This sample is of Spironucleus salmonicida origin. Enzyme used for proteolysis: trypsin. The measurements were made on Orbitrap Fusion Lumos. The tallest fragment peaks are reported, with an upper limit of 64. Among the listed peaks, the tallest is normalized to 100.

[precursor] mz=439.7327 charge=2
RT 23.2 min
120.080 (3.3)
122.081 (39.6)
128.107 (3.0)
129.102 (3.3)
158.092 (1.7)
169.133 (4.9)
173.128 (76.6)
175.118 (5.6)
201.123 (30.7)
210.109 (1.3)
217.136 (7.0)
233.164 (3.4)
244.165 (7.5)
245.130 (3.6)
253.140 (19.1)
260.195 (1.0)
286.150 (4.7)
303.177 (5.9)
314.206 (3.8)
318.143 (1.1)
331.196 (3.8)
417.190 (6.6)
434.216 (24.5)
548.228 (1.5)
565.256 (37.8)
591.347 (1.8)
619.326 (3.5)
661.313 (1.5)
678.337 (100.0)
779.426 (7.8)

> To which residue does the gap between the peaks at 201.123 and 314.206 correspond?
The match is leucine or isoleucine (L/I): gap 113.083, residue mass 113.084.

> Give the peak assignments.
  175.12 y1 +R
  303.18 y3 +GA
  434.22 y4 +M
  565.26 y5 +M
  678.34 y6 +L
  201.12 b2 +TV
  314.21 b3 +L
  158.09 y1-NH3
  286.15 y3-NH3
  417.19 y4-NH3
  548.23 y5-NH3
  661.31 y6-NH3
  173.13 a2
  217.14 int(LM-CO)
  245.13 int(LM)

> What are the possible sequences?
1) TVLMMGAR	high, 99%

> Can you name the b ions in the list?
b2 and b3.

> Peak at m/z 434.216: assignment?
m/z 434.216 is assigned as y4, that is, the last 4 residues (MGAR), charge 1+.